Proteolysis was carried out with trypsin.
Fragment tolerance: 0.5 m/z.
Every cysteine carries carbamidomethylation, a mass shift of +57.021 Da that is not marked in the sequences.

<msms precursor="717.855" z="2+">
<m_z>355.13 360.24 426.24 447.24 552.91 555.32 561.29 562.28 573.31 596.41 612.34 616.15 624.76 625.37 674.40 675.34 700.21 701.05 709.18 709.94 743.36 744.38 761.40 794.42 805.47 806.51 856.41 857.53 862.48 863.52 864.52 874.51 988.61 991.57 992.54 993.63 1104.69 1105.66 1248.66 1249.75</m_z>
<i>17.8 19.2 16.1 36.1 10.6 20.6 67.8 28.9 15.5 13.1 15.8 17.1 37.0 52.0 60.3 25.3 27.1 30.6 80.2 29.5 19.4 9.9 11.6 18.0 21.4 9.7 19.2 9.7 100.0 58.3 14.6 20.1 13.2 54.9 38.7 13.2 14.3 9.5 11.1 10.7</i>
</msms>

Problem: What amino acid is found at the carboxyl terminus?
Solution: The residue is arginine (R).

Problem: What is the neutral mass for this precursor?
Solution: That works out to 1433.695 Da: (m/z − 1.00728) × 2.

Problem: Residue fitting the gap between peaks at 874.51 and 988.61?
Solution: Spacing 114.10 -> asparagine (N), residue mass 114.04.

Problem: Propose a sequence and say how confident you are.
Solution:
  SVGSLEGMLNSGQR (prob. 99%)

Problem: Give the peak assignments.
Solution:
* 360.24 = y3
* 426.24 = b5-H2O
* 447.24 = y4
* 552.91 = y10++
* 555.32 = b6-H2O
* 561.29 = y5
* 562.28 = y5 13C
* 573.31 = b6
* 596.41 = y11++
* 612.34 = b7-H2O
* 624.76 = y12++
* 674.40 = y6
* 675.34 = y6 13C
* 709.18 = p-H2O++
* 743.36 = b8-H2O
* 744.38 = b8-H2O 13C
* 761.40 = b8
* 805.47 = y7
* 806.51 = y7 13C
* 856.41 = b9-H2O
* 857.53 = b9-H2O 13C
* 862.48 = y8
* 863.52 = y8 13C
* 874.51 = b9
* 988.61 = b10
* 991.57 = y9
* 992.54 = y9 13C
* 1104.69 = y10
* 1105.66 = y10 13C
* 1248.66 = y12
* 1249.75 = y12 13C

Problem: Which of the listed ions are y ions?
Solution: y3, y4, y5, y6, y7, y8, y9, y10, y11 and y12.

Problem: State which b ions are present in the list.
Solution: b6, b8, b9 and b10.

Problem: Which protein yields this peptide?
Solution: ubiquitinyl hydrolase 1 (CHLRE_07g336200v5, A0A2K3DKA3), residues 888 to 901.